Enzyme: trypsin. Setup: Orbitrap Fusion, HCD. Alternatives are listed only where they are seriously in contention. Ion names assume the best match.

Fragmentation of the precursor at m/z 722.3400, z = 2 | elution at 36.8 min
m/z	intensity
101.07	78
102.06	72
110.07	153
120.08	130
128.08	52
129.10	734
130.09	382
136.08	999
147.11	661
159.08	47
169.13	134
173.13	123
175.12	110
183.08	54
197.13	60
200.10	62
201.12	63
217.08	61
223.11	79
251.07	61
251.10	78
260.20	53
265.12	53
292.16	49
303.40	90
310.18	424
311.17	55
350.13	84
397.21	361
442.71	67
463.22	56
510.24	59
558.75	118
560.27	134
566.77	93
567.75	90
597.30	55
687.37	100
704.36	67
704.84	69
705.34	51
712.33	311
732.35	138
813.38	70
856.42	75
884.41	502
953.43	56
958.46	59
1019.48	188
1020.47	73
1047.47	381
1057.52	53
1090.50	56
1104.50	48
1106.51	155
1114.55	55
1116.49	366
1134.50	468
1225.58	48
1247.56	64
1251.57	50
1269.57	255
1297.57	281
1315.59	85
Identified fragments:
m/z 102.06: Imm-E
m/z 129.10: y1-18
m/z 130.09: y1-17
m/z 136.08: Imm-Y
m/z 147.11: y1
m/z 169.13: a2
m/z 197.13: b2
m/z 217.08: DT internal
m/z 223.11: YS-28 internal
m/z 251.10: YS internal
m/z 292.16: y2-18
m/z 310.18: y2
m/z 397.21: y3
m/z 442.71: b8^2
m/z 558.75: b10-18^2
m/z 560.27: y4
m/z 566.77: y9^2
m/z 567.75: b10^2
m/z 597.30: b5
m/z 712.33: b6
m/z 732.35: y6
m/z 813.38: b7
m/z 856.42: a8
m/z 884.41: b8
m/z 1019.48: a9
m/z 1047.47: b9
m/z 1106.51: a10
m/z 1116.49: b10-18
m/z 1134.50: b10
m/z 1247.56: y10
m/z 1269.57: a11
m/z 1297.57: b11
Ranked matches:
- PVDREDTAYSYK (99%)
Mods: none
Monoisotopic mass: 1442.6678 Da
Backbone bonds with an ion: 9 of 11
Measured neutral mass: 1442.665 Da